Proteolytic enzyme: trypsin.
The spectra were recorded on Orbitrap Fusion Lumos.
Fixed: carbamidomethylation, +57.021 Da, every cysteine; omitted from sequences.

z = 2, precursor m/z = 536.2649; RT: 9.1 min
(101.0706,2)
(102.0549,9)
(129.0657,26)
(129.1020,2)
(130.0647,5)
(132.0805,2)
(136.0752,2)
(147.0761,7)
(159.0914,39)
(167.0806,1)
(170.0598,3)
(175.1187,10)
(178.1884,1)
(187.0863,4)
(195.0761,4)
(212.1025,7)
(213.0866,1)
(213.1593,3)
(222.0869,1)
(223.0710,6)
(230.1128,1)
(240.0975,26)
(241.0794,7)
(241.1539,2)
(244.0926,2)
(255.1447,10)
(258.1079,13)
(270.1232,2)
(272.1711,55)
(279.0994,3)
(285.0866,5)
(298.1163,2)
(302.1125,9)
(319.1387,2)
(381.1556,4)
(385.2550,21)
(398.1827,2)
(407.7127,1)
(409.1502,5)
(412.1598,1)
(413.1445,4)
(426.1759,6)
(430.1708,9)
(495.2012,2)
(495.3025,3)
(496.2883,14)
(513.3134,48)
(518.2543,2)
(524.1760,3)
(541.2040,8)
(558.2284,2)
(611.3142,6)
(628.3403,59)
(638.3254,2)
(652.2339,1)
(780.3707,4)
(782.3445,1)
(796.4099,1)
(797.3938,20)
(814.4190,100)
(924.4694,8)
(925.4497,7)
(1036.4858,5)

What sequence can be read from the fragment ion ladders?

A neutral mass of 1070.515 Da follows from the precursor at m/z 536.2649 with charge 2+.

y series from the C-terminal end, starting value H2O + H+ (19.018):
y1 175.1187: +156.1009 = R
y2 272.1711: +97.0524 = P
y3 385.2550: +113.0839 = L/I
y4 513.3134: +128.0584 = Q
y5 628.3403: +115.0269 = D
y6 814.4190: +186.0787 = W
From the last y ion to the whole peptide (MH+): 257.10 = a gap that fits A + W, or E + Q (order open)

Sequence with mass gaps: [257.10 Da]WDQLPR. Any L could be I.

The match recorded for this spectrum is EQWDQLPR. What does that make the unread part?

257.10 Da is EQ, whose residues add up to 257.101.
Total: 1070.515 Da calculated, 1070.515 Da from the precursor.

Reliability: 0.99
Annotated peaks: 814.4190 is y6 | 628.3403 is y5 | 272.1711 is y2 | 513.3134 is y4 | 159.0914 is Imm-W | 240.0975 is b2-H2O | 385.2550 is y3 | 797.3938 is y6-NH3 | 496.2883 is y4-NH3 | 258.1079 is b2 | 255.1447 is y2-NH3 | 175.1187 is y1 | 102.0549 is a1 | 430.1708 is internal QWD | 302.1125 is internal WD | 924.4694 is y7-H2O | 541.2040 is b4-H2O | 925.4497 is y7-NH3 | 241.0794 is b2-NH3 | 426.1759 is b3-H2O | 611.3142 is y5-NH3 | 495.3025 is y4-H2O | 244.0926 is internal DQ | 101.0706 is Imm-Q | 558.2284 is internal QWDQ | 782.3445 is b6-H2O | 407.7127 is y6++ | 230.1128 is a2 | 796.4099 is y6-H2O